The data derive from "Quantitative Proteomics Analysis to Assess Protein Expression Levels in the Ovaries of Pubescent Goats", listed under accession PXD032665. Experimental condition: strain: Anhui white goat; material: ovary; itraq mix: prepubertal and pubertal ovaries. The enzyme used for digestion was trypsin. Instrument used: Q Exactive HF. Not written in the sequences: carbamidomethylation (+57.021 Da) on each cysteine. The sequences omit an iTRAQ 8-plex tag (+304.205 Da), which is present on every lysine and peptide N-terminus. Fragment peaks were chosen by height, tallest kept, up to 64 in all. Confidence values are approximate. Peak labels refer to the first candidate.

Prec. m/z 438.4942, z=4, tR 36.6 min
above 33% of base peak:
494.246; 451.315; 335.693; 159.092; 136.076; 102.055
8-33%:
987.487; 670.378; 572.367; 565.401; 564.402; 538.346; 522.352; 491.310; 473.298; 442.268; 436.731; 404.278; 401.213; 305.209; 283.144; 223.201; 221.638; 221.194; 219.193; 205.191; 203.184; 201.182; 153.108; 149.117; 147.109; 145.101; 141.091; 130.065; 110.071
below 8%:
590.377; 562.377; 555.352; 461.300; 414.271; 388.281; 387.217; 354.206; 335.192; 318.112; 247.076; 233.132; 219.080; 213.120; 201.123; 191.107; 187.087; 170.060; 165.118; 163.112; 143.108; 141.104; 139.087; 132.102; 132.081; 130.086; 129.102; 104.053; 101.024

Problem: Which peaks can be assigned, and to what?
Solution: y1 +K = 451.315; y2 +A = 522.352; b1 +H = 442.268; b1^2+ = 221.638; b2 +L = 555.352; b3 +D = 670.378; b3^2+ = 335.693; b4^2+ +M = 401.213; b5^2+ +A = 436.731; b6 +D = 987.487; b6^2+ = 494.246; a1 = 414.271; internal DMA = 318.112; E immonium = 102.055; M immonium = 104.053; H immonium = 110.071; intact tag = 305.209

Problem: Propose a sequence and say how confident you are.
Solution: HLDMADLEAK - 99%

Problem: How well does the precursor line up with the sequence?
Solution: The error is -3.9 ppm, given a calculated m/z of 438.4959.

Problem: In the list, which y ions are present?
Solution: y1 and y2.